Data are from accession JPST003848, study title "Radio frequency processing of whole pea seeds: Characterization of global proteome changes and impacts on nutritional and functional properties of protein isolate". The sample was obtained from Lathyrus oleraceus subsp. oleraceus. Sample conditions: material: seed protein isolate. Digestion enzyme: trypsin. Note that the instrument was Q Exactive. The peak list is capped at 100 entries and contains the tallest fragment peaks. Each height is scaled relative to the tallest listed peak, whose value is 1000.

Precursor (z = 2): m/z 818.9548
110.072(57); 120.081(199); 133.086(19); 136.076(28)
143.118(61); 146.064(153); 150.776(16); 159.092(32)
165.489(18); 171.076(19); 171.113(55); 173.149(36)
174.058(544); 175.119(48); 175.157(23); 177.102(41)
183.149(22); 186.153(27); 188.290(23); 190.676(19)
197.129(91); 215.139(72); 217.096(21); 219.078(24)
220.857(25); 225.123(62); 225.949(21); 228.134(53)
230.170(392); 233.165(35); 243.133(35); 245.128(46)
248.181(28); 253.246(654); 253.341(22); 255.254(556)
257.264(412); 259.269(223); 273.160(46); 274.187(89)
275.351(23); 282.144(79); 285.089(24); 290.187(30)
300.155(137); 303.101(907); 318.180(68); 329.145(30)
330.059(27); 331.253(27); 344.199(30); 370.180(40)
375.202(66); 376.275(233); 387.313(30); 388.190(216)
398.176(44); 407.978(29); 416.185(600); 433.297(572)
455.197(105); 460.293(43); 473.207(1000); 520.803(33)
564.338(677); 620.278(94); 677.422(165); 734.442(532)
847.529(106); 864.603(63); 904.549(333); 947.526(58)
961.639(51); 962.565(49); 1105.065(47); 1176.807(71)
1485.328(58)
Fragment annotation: 473.207 [b4], 303.101 [b2], 564.338 [y3], 416.185 [b3], 433.297 [y2], 174.058 [b1], 734.442 [y5], 230.170 [cleaved tag], 904.549 [y7], 376.275 [y1], 388.190 [a3], 120.081 [Imm-F], 677.422 [y4], 146.064 [a1], 300.155 [EIG internal], 847.529 [y6], 455.197 [b4-H2O], 620.278 [b5], 282.144 [EIG-H2O internal], 215.139 [EI-CO internal], 318.180 [IGF internal], 375.202 [GFLG internal], 225.123 [EI-H2O internal], 143.118 [IG-CO internal], 171.113 [IG internal], 228.134 [GLG internal], 398.176 [b3-H2O], 243.133 [EI internal], 285.089 [b2-H2O]
Suggested sequence: (ac)-MEIGFLGLGIMGK(tmt) (99%)
Modifications: acetylation on the N-terminus and a TMT 6/10/11-plex tag on K13
Error: +1.2 ppm
Share of listed intensity explained: 69%
Backbone bonds with an ion: 12 of 12
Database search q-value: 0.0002
Source protein: Oxidoreductase glyr1 (KIW84_045388, A0A9D5AX55)
Protein positions: 1-13
Protein's organism: Pisum sativum
Order not shown by the fragments: none